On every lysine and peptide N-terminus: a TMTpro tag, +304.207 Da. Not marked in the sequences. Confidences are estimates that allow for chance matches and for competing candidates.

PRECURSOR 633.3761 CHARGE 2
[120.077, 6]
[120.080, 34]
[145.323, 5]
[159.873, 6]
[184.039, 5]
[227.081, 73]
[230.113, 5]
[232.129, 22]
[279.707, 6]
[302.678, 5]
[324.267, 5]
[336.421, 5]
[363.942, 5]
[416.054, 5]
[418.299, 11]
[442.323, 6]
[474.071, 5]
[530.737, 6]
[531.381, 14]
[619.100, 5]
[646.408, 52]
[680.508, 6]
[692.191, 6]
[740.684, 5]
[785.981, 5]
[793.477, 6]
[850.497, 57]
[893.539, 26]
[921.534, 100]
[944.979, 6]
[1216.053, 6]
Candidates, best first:
1) LLDFGAIVN (confidence 0.99)
Elemental formula: C53[13C]7H97N11[15N]2O16
Calculated monoisotopic mass: 1264.7352 Da
Matched intensity: 63%
Cleavages seen: 7 of 8
Measured neutral mass: 1264.738 Da
Termini: one end was not made by the enzyme
Interpreted peaks:
921.53: b6+
850.50: b5+
646.41: b3+
120.08: immonium F
893.54: a6+
232.13: y2+
531.38: b2+
418.30: b1+
793.48: b4+

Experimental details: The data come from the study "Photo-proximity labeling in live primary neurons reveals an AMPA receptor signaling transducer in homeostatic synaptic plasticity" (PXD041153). The sample: organism: Rattus norvegicus; material: primary neurons. The digestion used trypsin. MS instrument: Orbitrap Exploris 480. Multiply charged fragments may be listed at their singly charged m/z, since the data were charge-deconvoluted.